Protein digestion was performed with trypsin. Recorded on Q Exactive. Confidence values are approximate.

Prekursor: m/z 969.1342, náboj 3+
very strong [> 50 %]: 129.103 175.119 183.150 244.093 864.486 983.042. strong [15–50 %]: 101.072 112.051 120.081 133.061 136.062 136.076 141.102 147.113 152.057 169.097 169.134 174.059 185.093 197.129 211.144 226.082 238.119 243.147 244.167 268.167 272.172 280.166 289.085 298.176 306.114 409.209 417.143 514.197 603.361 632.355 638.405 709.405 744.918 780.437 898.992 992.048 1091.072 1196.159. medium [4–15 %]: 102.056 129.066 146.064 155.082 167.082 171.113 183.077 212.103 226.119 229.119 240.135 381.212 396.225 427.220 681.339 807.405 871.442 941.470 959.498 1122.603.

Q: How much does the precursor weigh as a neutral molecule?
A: 2904.381 Da, where the mass equals 3 times (m/z − 1.00728).

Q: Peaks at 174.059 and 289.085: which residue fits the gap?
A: Gap 115.026: aspartate (D), residue mass 115.027.

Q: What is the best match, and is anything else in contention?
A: [+42.0106]-MDQPISEPAS[+79.9663]PAAAPDVTPNRPPAVVR
ID confidence: 0.98

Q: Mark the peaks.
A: imm Q 101.072; imm E 102.056; a1 146.064; b1 174.059; y1 175.119; internal PAA 240.135; internal PAV 268.167; internal PIS-H2O 280.166; b2 289.085; internal PIS 298.176; b3 417.143; internal PISE 427.220; b4 514.197; y11^2 603.361; y6 638.405; y13^2 709.405; y14^2 744.918; y15^2 780.437; y17^2 864.486; y18-H3PO4^2 898.992; y20-H3PO4^2 983.042; y22-H3PO4^2 1091.072